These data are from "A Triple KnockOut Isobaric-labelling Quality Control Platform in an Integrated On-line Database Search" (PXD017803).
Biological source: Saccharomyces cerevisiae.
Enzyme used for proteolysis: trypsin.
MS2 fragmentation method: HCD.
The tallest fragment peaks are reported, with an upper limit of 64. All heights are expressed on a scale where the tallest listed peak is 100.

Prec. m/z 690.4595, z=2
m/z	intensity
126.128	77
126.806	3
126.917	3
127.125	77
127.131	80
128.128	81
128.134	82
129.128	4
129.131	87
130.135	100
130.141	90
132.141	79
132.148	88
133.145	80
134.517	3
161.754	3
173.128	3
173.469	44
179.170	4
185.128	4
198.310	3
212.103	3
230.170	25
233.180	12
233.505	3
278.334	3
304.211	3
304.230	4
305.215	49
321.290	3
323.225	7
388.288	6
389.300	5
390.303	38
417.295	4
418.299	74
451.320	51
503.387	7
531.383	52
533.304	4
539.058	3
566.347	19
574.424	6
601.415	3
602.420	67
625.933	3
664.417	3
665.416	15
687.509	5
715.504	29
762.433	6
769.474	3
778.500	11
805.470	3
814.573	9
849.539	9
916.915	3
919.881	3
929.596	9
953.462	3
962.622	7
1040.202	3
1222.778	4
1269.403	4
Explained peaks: whole tag = 305.215 | a1 = 390.303 | b1 = 418.299 | y1 = 451.320 | a2 = 503.387 | b2 = 531.383 | y2 = 566.347 | a3 = 574.424 | b3 = 602.420 | y3 = 665.416 | a4 = 687.509 | b4 = 715.504 | y4 = 778.500 | b5 = 814.573 | y5 = 849.539 | b6 = 929.596 | y6 = 962.622
Ranked matches:
  (itraq8)-LLALVDK(itraq8) (99%)
Precursor mass error: +2.6 ppm | Explained intensity: 29% | Backbone bonds with an ion: 6 of 6 | From protein: Pumilio homology domain family member 4 (PUF4, P25339) | Protein positions: 745-751 | Organism: Saccharomyces cerevisiae | Observed mass: 1378.904 Da | Residues the ladder does not order: none